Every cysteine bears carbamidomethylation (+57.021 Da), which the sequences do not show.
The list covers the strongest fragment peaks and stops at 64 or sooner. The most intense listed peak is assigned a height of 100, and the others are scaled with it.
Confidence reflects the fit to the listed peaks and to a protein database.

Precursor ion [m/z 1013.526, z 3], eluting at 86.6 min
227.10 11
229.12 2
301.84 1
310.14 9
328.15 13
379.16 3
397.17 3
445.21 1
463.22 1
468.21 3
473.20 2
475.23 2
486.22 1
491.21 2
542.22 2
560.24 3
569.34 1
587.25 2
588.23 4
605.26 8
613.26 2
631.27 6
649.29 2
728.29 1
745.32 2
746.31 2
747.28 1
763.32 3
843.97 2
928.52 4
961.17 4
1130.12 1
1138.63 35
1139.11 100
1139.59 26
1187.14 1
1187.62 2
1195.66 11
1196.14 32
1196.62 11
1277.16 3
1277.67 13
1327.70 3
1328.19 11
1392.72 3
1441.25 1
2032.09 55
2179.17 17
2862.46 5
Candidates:
- ASPETYNPFPTFAYTGPLRPVYPLSPR (probable, 90%)
Mods: none | Monoisotopic mass: 3037.5338 Da | Explained intensity: 44% | Bond coverage: 9 of 26 | Protein: Methionine aminopeptidase (SMACR_05865, A0A8S8ZI59) | Position in protein: 58-84 | Taxon: Sordaria macrospora | Peptide ends: one end was not made by the enzyme
Assigned peaks:
- 569.34: y5
- 928.52: y8
- 843.97: y15^2+
- 2032.09: y18
- 2179.17: y19
- 1138.63: y20^2+
- 1195.66: y21^2+
- 1277.16: y22^2+
- 1327.70: y23^2+
- 486.22: b5
- 649.29: b6
- 763.32: b7
- 1130.12: y20-17^2+
- 1187.14: y21-17^2+
- 2862.46: y25-18
- 468.21: b5-18
- 631.27: b6-18
- 745.32: b7-18
- 746.31: b7-17
- 310.14: int PET-18
- 328.15: int PET
- 379.16: int TYN
- 491.21: int PETY
- 605.26: int PETYN

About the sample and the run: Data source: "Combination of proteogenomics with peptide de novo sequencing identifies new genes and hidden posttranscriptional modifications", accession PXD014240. Sample organism: Sordaria macrospora. Sample conditions: strain: R19027 (wild type); genotype: wild type; genome: PRJNA391581; material: mycelium; time: 7 days; medium: BMM liquid medium; method: trypsin digestion, pH 8. Protein cleavage by trypsin.